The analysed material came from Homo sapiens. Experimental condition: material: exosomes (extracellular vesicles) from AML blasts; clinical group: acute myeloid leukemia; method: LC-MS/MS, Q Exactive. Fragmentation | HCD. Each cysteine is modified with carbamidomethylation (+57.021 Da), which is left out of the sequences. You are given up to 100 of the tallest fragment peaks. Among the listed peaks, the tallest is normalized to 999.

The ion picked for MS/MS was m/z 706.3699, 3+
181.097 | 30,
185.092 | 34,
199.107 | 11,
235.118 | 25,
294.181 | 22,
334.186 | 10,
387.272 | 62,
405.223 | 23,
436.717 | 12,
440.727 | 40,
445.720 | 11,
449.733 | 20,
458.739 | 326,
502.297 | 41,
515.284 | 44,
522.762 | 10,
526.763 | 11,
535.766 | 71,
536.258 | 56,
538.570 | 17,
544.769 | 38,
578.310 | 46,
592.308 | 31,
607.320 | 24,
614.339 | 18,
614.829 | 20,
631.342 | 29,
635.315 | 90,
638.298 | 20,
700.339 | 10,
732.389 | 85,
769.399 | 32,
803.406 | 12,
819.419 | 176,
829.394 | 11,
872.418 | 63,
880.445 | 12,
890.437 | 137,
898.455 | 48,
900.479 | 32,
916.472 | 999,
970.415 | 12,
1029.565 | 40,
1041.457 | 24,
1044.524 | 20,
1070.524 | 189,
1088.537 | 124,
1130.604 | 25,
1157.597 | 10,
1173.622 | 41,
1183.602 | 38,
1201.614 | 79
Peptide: TAEPHVAPSPTLPSTEDVIR (99%)
Monoisotopic mass: 2116.0800 Da | Precursor mass error: +3.7 ppm | Observed mass: 2116.088 Da | Residues whose order the peaks leave open: T1-V6, A7-P8, V18-R20
Matched peaks: 387.272 is y3; 502.297 is y4; 631.342 is y5; 732.389 is y6; 819.419 is y7; 916.472 is y8; 458.739 is y8²⁺; 1029.565 is y9; 515.284 is y9²⁺; 1130.604 is y10; 614.339 is y11²⁺; 635.315 is b6; 803.406 is b8; 890.437 is b9; 445.720 is b9²⁺; 1088.537 is b11; 544.769 is b11²⁺; 1201.614 is b12; 898.455 is y8-H2O; 449.733 is y8-H2O²⁺; 872.418 is b9-H2O; 436.717 is b9-H2O²⁺; 1070.524 is b11-H2O; 535.766 is b11-H2O²⁺; 1183.602 is b12-H2O; 592.308 is b12-H2O²⁺; 607.320 is a6; 1173.622 is a12; 181.097 is internal PT-H2O; 185.092 is internal PS; 199.107 is internal PT; 235.118 is internal PH; 334.186 is internal PHV; 405.223 is internal PHVA